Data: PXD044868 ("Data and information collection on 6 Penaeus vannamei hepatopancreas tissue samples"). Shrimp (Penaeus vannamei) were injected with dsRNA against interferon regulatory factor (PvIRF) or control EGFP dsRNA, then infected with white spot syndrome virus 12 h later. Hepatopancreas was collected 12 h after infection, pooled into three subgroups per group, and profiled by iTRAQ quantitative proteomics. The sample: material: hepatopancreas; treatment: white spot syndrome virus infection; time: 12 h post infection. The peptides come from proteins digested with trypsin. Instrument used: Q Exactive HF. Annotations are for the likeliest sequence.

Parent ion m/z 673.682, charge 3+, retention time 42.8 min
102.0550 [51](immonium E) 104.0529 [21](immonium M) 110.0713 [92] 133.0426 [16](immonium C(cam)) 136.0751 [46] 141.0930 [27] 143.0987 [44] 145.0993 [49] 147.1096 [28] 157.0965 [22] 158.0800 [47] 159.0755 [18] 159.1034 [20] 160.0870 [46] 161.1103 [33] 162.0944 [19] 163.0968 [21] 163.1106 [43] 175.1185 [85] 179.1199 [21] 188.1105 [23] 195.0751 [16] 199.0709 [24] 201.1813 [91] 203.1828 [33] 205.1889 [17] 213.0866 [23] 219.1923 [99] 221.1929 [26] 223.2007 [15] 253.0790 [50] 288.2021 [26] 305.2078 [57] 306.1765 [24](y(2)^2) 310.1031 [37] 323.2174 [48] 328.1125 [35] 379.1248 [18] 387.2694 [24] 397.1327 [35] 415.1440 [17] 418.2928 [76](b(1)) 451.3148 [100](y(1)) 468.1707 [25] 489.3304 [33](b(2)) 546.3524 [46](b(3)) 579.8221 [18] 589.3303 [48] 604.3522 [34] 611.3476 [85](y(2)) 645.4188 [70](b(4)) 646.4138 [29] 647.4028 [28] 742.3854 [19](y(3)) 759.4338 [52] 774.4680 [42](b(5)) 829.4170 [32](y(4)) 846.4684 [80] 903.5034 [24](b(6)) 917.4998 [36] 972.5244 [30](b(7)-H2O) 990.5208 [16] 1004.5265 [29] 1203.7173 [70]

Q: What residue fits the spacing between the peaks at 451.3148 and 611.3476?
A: The spacing of 160.0328 matches cysteine (C) with carbamidomethylation, whose residue mass is 160.0306.

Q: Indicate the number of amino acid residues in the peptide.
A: 13 residues long.

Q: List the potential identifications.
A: (itraq8)-LAGVEESAESMC(cam)K(itraq8) - 99%

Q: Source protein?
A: Phenylalanine--tRNA ligase beta subunit (C7M84_008703, A0A3R7PPA5), residues 303 to 315.

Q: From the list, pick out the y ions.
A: y1, y2, y3 and y4.

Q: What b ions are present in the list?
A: b1, b2, b3, b4, b5 and b6.

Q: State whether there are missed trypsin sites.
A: None present.